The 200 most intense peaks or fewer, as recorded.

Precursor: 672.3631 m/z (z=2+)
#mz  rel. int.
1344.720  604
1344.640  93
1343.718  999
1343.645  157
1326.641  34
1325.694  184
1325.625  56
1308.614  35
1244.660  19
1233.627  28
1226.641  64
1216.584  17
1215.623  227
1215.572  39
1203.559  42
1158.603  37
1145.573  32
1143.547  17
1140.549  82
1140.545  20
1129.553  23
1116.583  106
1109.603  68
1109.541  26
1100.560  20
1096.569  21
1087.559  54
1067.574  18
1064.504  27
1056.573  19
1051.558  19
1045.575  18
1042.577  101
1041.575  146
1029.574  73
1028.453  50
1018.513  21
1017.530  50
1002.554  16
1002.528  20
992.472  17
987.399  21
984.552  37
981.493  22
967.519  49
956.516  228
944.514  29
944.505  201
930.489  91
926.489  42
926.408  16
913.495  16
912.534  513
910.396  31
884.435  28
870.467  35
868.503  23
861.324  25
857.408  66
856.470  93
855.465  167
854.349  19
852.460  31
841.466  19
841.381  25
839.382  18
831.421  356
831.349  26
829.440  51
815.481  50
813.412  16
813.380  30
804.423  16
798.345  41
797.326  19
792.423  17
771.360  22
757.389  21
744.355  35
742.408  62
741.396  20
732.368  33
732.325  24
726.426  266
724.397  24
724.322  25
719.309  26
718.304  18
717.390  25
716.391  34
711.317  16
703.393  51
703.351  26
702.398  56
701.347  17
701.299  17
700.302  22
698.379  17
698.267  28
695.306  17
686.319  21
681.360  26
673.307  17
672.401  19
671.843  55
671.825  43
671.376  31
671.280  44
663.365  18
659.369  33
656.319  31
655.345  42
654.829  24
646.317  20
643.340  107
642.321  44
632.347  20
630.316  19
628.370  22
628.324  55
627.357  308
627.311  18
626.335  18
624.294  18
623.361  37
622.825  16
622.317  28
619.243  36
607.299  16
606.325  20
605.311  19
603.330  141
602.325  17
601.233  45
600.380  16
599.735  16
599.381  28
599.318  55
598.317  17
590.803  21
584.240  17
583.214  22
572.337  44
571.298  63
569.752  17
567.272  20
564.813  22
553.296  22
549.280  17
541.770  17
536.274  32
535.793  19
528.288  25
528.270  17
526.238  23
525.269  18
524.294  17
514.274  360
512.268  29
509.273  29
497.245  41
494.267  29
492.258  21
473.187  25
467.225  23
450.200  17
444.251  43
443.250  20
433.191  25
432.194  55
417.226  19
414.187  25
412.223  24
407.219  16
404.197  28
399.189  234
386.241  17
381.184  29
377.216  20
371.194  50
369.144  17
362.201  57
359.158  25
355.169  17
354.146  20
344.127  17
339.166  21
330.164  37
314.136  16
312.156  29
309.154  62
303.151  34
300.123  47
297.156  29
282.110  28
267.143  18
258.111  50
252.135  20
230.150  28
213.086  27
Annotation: [(603.330, "y5"), (702.398, "y6 +V"), (815.481, "y7 +I"), (912.534, "y8 +P"), (1041.575, "y9 +E"), (1215.623, "y10 +C[Propionamide]"), (303.151, "b2 +KC[Propionamide]"), (432.194, "b3 +E"), (642.321, "b5 +PI"), (741.396, "b6 +V"), (599.318, "y10-H2O²⁺"), (414.187, "b3-H2O"), (362.201, "b6-H2O²⁺"), (528.270, "b9-NH3²⁺"), (404.197, "a3"), (663.365, "p-H2O²⁺"), (1343.718, "p"), (1042.577, "y9 13C"), (1344.720, "p 13C")]
ID: KC[Propionamide]EPIVMTVPR, 99%
Mods: propionamide on C2 | Molecular formula: C58H102N16O16S2 | Calculated monoisotopic mass: 1342.7101 Da | Intensity explained: 29% | Source protein: Coronin-1B (CORO1B, Q9BR76) | Location: 344-354 | Taxon: Homo sapiens | Observed mass: 1342.712 Da

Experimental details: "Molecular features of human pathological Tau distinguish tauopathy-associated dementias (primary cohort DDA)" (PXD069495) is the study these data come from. The sample comes from Homo sapiens. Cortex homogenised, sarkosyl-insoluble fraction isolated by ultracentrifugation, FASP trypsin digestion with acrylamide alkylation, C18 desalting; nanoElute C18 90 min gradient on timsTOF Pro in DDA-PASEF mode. Sample details: material: cerebral cortex; clinical group: Alzheimer disease; extract: sarkosyl-insoluble fraction. Enzymatic digestion was performed using trypsin. Note that the instrument was timsTOF Pro.